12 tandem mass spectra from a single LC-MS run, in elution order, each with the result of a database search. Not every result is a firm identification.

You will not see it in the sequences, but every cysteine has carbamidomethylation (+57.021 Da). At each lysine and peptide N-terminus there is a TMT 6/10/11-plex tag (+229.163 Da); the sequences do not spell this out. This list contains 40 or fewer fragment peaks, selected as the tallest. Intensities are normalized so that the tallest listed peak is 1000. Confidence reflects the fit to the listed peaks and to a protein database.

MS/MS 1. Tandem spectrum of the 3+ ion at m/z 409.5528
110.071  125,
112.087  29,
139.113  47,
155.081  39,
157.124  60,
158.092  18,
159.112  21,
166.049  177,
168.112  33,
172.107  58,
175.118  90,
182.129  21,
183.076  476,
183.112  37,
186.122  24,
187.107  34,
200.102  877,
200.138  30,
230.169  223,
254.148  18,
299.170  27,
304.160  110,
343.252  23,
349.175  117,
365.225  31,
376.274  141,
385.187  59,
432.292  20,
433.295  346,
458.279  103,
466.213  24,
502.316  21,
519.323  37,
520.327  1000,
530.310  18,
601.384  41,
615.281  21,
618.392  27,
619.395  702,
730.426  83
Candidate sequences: {"LDHGRDER": 0.75}
Observed mass: 1225.637 Da
Interpreted peaks: 110.071 is imm H; 112.087 is imm R-NH3; 158.092 is y1-NH3; 175.118 is y1; 230.169 is tag ion; 304.160 is y2; 343.252 is b1; 385.187 is y6 2+; 458.279 is b2; 615.281 is y5-NH3

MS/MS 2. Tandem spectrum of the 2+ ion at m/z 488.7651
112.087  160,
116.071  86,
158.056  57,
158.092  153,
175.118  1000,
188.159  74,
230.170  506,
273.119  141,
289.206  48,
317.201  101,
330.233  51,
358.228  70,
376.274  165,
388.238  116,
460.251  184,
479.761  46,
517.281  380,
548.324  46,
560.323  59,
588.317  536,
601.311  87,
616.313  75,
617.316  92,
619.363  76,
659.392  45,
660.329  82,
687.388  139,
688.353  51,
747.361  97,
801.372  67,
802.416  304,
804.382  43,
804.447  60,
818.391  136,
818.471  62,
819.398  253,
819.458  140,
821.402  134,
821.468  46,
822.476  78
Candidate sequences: {"SAEAVDR": 0.85}
Cleavages seen: 6 of 6; Protein's organism: Chlamydomonas reinhardtii; Observed mass: 975.516 Da; Order taken from the database: none
Interpreted peaks: 112.087 is imm R-NH3; 158.092 is y1-NH3; 175.118 is y1; 230.170 is tag ion; 273.119 is y2-NH3; 289.206 is a1; 317.201 is b1; 388.238 is b2; 460.251 is y4; 479.761 is parent-H2O 2+; 517.281 is b3; 560.323 is a4; 588.317 is b4; 659.392 is a5; 660.329 is y6; 687.388 is b5; 802.416 is b6

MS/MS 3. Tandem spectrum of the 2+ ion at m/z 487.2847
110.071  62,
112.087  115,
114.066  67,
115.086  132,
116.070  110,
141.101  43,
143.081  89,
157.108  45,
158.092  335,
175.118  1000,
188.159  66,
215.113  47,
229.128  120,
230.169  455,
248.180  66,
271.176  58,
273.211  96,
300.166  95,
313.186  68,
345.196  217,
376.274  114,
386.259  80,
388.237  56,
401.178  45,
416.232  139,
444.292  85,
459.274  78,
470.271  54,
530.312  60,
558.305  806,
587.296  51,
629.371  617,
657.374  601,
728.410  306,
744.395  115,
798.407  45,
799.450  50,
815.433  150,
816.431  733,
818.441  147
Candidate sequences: {"DAAAVAAR": 0.85}
Cleavages seen: 6 of 7; Observed mass: 972.555 Da; Order taken from the database: none
Interpreted peaks: 112.087 is imm R-NH3; 115.086 is int(AA-CO); 143.081 is int(AA); 157.108 is y1-H2O; 158.092 is y1-NH3; 175.118 is y1; 229.128 is y2-NH3; 230.169 is tag ion; 300.166 is y3-NH3; 313.186 is int(AAAV); 345.196 is b1; 388.237 is a2; 416.232 is b2; 459.274 is a3; 470.271 is y5-NH3; 530.312 is a4; 558.305 is b4; 629.371 is y7; 657.374 is b5; 728.410 is b6; 799.450 is b7

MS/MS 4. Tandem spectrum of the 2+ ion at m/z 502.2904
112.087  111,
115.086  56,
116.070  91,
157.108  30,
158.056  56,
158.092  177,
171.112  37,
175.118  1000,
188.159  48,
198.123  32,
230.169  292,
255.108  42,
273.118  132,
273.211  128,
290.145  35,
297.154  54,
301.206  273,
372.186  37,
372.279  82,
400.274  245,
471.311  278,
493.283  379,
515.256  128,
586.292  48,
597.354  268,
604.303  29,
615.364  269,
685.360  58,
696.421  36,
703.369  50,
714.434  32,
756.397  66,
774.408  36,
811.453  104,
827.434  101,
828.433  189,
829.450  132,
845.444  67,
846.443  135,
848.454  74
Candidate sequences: no reliable match
Observed mass: 1002.566 Da

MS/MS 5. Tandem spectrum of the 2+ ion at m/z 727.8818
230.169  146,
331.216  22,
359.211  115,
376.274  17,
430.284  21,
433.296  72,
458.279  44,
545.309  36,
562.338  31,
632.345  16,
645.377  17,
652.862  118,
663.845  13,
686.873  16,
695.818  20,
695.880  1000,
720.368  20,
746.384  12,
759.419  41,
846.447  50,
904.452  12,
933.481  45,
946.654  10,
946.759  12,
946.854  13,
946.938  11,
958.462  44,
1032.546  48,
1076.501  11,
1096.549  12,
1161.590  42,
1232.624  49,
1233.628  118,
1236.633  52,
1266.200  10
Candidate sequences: {"EVSSGGM(+15.99)EGK": 0.98}
Cleavages seen: 8 of 9; Protein's organism: Chlamydomonas reinhardtii; Observed mass: 1453.749 Da; Order taken from the database: none
Interpreted peaks: 230.169 is tag ion; 331.216 is a1; 359.211 is b1; 376.274 is y1; 430.284 is a2; 433.296 is y2; 458.279 is b2; 545.309 is b3; 562.338 is y3; 632.345 is b4; 645.377 is y4-CH4SO; 695.880 is parent-CH4SO 2+; 746.384 is b6; 759.419 is y6-CH4SO; 846.447 is y7-CH4SO; 933.481 is y8-CH4SO; 958.462 is b8-CH4SO; 1032.546 is y9-CH4SO; 1096.549 is y9

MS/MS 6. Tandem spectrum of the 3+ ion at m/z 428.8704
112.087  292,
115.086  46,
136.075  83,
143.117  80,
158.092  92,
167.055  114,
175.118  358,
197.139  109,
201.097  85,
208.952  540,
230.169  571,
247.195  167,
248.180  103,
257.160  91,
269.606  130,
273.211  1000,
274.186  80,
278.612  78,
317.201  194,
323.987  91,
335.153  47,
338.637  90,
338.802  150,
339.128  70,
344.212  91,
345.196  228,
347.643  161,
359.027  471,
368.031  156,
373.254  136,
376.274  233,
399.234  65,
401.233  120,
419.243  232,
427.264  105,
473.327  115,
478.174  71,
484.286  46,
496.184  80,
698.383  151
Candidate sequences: no confident match
Observed mass: 1283.589 Da

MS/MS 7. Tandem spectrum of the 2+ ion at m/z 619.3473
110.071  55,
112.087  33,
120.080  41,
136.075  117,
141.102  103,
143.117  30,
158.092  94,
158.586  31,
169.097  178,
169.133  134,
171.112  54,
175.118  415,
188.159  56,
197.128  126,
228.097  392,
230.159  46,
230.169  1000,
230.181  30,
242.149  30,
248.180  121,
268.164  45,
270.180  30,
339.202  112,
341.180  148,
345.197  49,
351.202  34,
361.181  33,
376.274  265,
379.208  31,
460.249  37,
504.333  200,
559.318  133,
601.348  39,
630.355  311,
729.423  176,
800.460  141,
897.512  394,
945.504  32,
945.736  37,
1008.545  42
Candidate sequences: no reliable match
Observed mass: 1236.680 Da

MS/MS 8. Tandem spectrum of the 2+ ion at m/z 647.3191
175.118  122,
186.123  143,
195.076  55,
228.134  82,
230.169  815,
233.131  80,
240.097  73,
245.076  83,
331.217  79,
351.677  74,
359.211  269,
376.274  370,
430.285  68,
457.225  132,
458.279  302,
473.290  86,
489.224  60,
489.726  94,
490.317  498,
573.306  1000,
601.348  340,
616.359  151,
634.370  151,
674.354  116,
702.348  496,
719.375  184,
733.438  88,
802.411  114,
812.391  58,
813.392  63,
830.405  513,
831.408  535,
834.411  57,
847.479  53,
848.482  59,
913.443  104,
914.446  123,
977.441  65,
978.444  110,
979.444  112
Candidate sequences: {"DDSLACLDR": 0.35}
Observed mass: 1292.624 Da
Interpreted peaks: 175.118 is y1; 230.169 is tag ion; 834.411 is y7

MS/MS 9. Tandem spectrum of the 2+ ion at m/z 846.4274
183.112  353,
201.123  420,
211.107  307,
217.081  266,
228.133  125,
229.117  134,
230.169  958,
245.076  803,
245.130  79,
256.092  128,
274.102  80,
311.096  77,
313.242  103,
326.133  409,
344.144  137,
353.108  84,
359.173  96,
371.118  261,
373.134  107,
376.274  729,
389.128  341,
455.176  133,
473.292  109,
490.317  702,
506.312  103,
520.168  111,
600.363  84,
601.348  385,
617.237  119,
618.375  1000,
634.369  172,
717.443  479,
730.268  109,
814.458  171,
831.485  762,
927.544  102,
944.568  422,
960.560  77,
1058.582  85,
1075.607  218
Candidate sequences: no reliable match
Observed mass: 1690.840 Da

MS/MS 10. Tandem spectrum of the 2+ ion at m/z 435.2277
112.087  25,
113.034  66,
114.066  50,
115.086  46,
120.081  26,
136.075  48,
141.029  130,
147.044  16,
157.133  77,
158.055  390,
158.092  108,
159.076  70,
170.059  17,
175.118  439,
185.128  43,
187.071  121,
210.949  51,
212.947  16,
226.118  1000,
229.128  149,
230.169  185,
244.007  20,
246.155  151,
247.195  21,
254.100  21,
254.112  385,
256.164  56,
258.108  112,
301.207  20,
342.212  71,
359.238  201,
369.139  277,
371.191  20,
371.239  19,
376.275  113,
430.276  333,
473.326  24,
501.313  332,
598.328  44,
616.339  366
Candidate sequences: not identified
Observed mass: 868.441 Da

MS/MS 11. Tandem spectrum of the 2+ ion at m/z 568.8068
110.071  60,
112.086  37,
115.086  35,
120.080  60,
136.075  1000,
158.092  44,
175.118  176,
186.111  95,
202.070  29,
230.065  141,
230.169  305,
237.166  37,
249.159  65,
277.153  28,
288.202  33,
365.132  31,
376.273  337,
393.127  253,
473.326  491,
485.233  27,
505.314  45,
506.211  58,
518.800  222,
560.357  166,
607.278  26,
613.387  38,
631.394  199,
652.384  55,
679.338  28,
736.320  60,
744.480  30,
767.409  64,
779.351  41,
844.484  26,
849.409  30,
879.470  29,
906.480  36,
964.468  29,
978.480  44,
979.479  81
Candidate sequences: no peptide assigned
Observed mass: 1135.599 Da

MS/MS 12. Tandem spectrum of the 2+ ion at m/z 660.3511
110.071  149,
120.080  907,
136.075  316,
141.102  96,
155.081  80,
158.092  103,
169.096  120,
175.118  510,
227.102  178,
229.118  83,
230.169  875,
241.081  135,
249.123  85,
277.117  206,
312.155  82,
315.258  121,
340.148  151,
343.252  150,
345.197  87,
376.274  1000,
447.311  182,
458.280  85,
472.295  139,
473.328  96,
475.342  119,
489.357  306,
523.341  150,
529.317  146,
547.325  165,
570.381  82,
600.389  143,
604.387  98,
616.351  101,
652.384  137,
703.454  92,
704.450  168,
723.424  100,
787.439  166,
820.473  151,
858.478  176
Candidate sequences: no reliable match
Observed mass: 1318.688 Da

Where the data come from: The specimen is from Chlamydomonas reinhardtii. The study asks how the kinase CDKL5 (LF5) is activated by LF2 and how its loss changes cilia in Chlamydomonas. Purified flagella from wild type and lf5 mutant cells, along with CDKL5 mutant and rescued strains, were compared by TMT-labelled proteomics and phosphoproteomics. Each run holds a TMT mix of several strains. The sample: method: TMT 6-plex, Q Exactive Plus. Peptides were generated by digestion with trypsin. Acquired with HCD fragmentation.